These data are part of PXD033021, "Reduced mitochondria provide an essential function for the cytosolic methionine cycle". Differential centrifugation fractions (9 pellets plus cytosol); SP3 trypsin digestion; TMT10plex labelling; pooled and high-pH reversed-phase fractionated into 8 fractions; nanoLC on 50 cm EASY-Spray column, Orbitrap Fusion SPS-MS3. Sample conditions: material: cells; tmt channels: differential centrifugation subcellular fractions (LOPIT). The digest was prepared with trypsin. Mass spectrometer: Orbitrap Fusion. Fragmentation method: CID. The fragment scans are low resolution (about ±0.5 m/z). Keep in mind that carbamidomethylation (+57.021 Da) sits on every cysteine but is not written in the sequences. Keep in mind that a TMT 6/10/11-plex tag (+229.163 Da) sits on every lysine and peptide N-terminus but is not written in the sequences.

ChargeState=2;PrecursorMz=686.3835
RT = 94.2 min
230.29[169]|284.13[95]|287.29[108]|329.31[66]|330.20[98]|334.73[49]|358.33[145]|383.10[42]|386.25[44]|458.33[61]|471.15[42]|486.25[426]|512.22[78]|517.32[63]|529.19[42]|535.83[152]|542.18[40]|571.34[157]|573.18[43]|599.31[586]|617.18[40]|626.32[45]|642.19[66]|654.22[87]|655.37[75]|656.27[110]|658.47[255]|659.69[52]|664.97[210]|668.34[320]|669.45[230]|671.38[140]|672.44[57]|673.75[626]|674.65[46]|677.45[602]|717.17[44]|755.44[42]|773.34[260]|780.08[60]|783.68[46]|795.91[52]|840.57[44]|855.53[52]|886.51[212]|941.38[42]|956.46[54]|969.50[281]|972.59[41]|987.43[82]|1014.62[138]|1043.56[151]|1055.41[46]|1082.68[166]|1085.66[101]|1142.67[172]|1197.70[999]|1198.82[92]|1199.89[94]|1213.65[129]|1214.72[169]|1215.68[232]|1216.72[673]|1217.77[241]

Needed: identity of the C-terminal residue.
Arginine (R)

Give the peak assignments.
287.29 = b1, 330.20 = a2, 358.33 = b2, 386.25 = y3-NH3, 458.33 = a3, 486.25 = b3, 571.34 = a4 or y4-H2O, 599.31 = b4, 658.47 = a5, 668.34 = b5-H2O, 677.45 = precursor-H2O(2+), 773.34 = y6, 783.68 = b6, 886.51 = y7, 969.50 = b7, 1014.62 = y8, 1082.68 = b8, 1085.66 = y9, 1197.70 = b9, 1198.82 = b9 13C

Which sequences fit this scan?
#1 GAQLSPWIDR | 0.99

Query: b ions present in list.
b1, b2, b3, b4, b6, b7, b8 and b9.

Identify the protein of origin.
E3 ubiquitin-protein ligase (PAPYR_5673, A0ABQ8UGX6), residues 4206 to 4215.